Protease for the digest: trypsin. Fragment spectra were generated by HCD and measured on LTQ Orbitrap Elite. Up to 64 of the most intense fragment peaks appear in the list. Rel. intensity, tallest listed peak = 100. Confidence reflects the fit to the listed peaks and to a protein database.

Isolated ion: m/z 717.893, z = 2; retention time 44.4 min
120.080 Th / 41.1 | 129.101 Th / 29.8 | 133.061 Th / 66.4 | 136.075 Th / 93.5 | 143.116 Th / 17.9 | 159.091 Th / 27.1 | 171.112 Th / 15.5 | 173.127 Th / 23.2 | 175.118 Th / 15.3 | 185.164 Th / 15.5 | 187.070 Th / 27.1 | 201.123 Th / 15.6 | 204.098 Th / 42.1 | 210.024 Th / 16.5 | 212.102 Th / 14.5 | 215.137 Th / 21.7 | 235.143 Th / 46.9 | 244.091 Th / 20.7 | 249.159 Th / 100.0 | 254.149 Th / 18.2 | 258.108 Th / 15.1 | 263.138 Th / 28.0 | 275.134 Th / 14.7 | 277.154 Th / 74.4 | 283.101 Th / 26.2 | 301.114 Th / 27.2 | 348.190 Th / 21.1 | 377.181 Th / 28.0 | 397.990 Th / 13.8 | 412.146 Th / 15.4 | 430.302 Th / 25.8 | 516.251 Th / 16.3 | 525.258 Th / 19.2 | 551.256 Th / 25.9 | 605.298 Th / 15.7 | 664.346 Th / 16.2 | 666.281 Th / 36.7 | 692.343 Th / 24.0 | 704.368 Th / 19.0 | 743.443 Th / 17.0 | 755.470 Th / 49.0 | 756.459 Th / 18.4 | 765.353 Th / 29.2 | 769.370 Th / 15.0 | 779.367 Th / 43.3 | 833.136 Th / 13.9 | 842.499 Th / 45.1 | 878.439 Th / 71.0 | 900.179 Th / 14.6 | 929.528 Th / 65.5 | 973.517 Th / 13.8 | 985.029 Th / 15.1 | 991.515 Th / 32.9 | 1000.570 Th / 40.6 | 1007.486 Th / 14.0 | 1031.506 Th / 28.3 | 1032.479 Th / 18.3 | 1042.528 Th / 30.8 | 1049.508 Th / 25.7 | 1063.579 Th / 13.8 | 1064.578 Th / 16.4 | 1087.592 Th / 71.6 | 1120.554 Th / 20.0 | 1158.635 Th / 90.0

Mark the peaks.
| m/z | ion |
|---|---|
| 129.101 | y1-H2O |
| 136.075 | immonium Y |
| 249.159 | a2 |
| 277.154 | b2 |
| 348.190 | b3 |
| 430.302 | y4 |
| 755.470 | y7 |
| 842.499 | y8 |
| 929.528 | y9 |
| 1000.570 | y10 |
| 1087.592 | y11 |
| 1158.635 | y12 |

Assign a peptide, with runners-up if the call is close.
#1 LYASASSPLDGLIK (confidence 0.99)